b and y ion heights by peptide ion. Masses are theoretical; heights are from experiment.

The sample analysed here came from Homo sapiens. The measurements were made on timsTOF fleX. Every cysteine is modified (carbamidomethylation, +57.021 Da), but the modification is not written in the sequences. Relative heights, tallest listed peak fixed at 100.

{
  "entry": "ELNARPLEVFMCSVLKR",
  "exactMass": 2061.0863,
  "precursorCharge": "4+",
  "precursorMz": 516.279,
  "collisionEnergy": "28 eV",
  "mzs": [1139.606, 1040.538, 1022.563, 923.495, 893.470, 762.429],
  "intensities": [53, 46, 25, 51, 72, 100],
  "assignment": ["y9", "y8", "b9", "b8", "y7", "y6"]
}

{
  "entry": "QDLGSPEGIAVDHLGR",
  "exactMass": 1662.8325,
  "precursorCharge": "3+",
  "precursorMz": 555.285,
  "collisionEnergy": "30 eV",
  "mzs": [1163.617, 1066.564, 937.521, 897.431, 880.500, 768.394, 767.416],
  "intensities": [61, 38, 99, 100, 65, 54, 31],
  "assignment": ["y11", "y10", "y9", "b9", "y8", "y15^2", "y7"]
}

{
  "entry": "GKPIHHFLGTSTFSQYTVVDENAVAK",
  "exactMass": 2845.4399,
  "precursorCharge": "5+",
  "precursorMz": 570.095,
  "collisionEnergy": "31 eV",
  "mzs": [1175.632, 1045.552, 1001.513, 987.552, 951.979, 944.505, 930.531, 930.455, 901.455, 845.436, 746.368],
  "intensities": [69, 68, 90, 14, 100, 28, 27, 79, 54, 88, 31],
  "assignment": ["b11", "y10", "b18^2", "b9", "b17^2", "y9", "b8", "y17^2", "b16^2", "y8", "y7"]
}